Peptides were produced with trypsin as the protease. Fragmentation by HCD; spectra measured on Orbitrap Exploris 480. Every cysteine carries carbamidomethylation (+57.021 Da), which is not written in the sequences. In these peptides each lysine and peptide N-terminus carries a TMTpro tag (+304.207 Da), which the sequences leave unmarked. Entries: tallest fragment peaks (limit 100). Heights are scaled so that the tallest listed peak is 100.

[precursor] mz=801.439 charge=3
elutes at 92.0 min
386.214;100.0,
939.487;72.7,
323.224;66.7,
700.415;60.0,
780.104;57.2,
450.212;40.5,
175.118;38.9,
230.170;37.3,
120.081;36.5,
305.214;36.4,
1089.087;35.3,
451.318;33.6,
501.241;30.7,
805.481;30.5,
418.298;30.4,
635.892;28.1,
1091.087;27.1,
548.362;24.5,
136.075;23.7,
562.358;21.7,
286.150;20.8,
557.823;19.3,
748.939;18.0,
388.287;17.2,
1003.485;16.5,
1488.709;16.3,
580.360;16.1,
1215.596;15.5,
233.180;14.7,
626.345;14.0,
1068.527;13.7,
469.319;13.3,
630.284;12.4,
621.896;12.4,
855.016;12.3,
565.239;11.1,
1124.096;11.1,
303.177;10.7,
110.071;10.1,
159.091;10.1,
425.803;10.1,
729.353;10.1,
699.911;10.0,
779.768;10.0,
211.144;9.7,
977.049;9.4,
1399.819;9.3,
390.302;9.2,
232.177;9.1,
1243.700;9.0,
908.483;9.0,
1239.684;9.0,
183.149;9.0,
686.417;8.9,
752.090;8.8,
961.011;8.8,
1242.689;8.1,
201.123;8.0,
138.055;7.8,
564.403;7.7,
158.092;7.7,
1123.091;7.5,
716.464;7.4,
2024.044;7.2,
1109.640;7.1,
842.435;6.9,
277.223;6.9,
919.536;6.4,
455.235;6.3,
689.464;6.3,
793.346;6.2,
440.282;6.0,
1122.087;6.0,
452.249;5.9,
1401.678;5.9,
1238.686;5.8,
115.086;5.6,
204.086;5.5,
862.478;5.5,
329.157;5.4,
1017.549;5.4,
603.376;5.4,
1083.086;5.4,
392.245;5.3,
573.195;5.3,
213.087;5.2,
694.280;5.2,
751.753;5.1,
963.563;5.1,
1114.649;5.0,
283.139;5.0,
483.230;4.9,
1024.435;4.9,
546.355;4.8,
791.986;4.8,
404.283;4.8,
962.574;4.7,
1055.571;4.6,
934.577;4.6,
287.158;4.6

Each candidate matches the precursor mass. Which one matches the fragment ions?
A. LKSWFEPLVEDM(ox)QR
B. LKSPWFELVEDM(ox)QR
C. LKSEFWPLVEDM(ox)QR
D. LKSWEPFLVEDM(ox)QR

A
Matching b and y ions: 19 for A, 14 for B, 17 for C and 15 for D.

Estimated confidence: firm, 99%
Peaks accounted for:
175.118,y1
303.177,y2
450.212,y3
565.239,y4
694.280,y5
793.346,y6
1003.485,y8
418.298,b1
425.803,b2++
469.319,b3++
562.358,b4++
635.892,b5++
1399.819,b6
700.415,b6++
748.939,b7++
805.481,b8++
855.016,b9++
919.536,b10++
977.049,b11++
158.092,y1-NH3
286.150,y2-NH3
386.214,y3-CH4SO
501.241,y4-CH4SO
630.284,y5-CH4SO
729.353,y6-CH4SO
842.435,y7-CH4SO
939.487,y8-CH4SO
1068.527,y9-CH4SO
1215.596,y10-CH4SO
1401.678,y11-CH4SO
1488.709,y12-CH4SO
390.302,a1
780.104,precursor-CH4SO+++
120.081,imm F
159.091,imm W
305.214,intact tag